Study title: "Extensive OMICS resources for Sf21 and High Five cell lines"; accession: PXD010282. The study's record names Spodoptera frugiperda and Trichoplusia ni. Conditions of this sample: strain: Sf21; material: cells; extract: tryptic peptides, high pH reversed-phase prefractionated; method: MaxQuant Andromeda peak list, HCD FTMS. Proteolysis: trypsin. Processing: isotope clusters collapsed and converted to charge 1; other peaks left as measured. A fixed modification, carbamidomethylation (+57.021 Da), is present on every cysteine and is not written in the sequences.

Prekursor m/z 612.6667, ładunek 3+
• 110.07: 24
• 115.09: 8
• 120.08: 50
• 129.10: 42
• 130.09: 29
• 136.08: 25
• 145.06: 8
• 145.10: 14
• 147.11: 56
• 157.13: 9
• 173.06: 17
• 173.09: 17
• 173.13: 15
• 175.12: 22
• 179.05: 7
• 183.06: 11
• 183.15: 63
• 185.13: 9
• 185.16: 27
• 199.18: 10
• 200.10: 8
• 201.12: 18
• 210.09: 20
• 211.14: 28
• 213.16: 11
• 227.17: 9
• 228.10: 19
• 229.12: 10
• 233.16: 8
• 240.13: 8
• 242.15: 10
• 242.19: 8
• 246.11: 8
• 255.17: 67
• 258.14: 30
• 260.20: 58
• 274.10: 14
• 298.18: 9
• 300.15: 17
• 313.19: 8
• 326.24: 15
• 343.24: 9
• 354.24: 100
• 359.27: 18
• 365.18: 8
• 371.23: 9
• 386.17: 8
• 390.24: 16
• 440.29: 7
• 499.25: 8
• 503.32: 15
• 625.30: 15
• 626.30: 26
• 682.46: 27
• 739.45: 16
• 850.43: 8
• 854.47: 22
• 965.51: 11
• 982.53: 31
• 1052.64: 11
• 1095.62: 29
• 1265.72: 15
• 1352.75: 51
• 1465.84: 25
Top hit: DGTPLSGLIQDHVISGVK
Confidence: 0.99
PTMs: none | Molecular formula: C80H134N22O27 | Intensity explained: 34% | Bond coverage: 11 of 17 | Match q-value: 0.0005 | Precursor neutral mass: 1834.978 Da | Order not fixed by the main ion series: D1-G2, G7-L8, I9-Q10, H12-V13, S15-V17
Peaks accounted for:
- imm. H, 110.07
- y1-H2O, 129.10
- y1-NH3, 130.09
- a2, 145.06
- y1, 147.11
- b2, 173.06
- int LSG-H2O, 240.13
- a3, 246.11
- int LSG, 258.14
- b3, 274.10
- int PLS, 298.18
- int LSGL, 371.23
- y4, 390.24
- y5, 503.32
- y7, 739.45
- b10, 982.53
- y10, 1095.62
- y12, 1265.72
- y13, 1352.75
- y14, 1465.84